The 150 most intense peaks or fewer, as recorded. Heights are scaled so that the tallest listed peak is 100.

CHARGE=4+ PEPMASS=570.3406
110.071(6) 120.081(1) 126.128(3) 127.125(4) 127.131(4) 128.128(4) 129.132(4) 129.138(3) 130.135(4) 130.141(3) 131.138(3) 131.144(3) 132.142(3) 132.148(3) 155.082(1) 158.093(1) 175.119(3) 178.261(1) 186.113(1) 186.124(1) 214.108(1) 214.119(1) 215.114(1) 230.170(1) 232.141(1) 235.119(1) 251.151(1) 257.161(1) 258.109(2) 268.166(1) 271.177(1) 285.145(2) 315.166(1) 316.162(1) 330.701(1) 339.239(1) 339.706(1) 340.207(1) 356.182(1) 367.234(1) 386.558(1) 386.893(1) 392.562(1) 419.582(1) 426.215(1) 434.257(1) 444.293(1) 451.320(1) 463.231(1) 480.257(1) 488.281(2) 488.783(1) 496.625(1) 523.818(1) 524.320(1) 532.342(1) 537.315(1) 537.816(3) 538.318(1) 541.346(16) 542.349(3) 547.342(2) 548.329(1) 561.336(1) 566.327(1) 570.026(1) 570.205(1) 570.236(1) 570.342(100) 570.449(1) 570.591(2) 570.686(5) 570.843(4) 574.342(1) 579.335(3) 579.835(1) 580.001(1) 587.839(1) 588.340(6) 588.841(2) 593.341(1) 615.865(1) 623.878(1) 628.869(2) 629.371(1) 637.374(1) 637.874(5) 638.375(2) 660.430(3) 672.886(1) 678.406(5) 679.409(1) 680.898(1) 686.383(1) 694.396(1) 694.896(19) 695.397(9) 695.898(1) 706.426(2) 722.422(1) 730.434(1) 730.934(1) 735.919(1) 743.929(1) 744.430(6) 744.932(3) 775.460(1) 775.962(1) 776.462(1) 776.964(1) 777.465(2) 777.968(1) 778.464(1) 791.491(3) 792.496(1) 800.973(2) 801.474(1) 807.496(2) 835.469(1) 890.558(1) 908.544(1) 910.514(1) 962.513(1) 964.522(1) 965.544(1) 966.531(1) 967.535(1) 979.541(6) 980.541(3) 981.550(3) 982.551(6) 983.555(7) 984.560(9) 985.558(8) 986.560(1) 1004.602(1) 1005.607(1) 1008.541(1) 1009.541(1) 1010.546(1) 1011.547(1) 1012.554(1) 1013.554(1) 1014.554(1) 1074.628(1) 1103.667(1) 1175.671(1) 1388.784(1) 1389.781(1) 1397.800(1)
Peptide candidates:
#1 [+304.2071]-RLEGTNVTVNVLHPGIVR [99%]
Modifications: a TMTpro tag on the N-terminus | Formula: C94[13C]7H173N29[15N]2O28 | Calculated monoisotopic mass: 2277.3242 Da | Precursor error: +4.0 ppm | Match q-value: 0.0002 | Taxon: Mus musculus | Precursor neutral mass: 2277.333 Da
Fragment assignments: 110.071 -> imm(H), 126.128 -> reporter, 127.125 -> reporter, 127.131 -> reporter, 128.128 -> reporter, 129.132 -> reporter, 129.138 -> reporter, 130.135 -> reporter, 130.141 -> reporter, 131.138 -> reporter, 131.144 -> reporter, 132.142 -> reporter, 132.148 -> reporter, 155.082 -> int PG, 158.093 -> y1-NH3, 175.119 -> y1, 186.124 -> int NV-CO, 214.119 -> int NV, 235.119 -> int HP, 251.151 -> int LH, 257.161 -> y2-NH3, 268.166 -> int PGI, 271.177 -> y5++, 315.166 -> int TNV, 339.706 -> y6++, 340.207 -> y6++ isotope, 367.234 -> int PGIV, 444.293 -> y4, 488.281 -> b6++, 488.783 -> b6++ isotope, 524.320 -> y5-NH3, 537.816 -> b7++, 538.318 -> b7++ isotope, 541.346 -> y5, 542.349 -> y5 isotope, 570.342 -> precursor++++, 570.591 -> precursor++++ isotope, 570.843 -> precursor++++ 2nd isotope, 579.335 -> b8-H2O++, 579.835 -> b8-H2O++ isotope, 580.001 -> b13+++, 588.340 -> b8++, 588.841 -> b8++ isotope, 628.869 -> b9-H2O++, 629.371 -> b9-H2O++ isotope, 637.874 -> b9++, 638.375 -> b9++ isotope, 678.406 -> y6, 679.409 -> y6 isotope, 686.383 -> b10-NH3++, 694.896 -> b10++, 695.397 -> b10++ isotope, 695.898 -> b10++ 2nd isotope, 735.919 -> b11-NH3++, 744.430 -> b11++, 744.932 -> b11++ isotope, 791.491 -> y7, 792.496 -> y7 isotope, 800.973 -> b12++, 801.474 -> b12++ isotope, 890.558 -> y8, 1004.602 -> y9, 1005.607 -> y9 isotope, 1074.628 -> b7, 1103.667 -> y10, 1175.671 -> b8, 1388.784 -> b10, 1389.781 -> b10 isotope

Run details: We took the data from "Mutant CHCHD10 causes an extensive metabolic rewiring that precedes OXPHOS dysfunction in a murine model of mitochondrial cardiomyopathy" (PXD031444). Biological source: Mus musculus. Protein digestion was performed with trypsin. Spectra were recorded on Orbitrap Fusion Lumos using HCD fragmentation.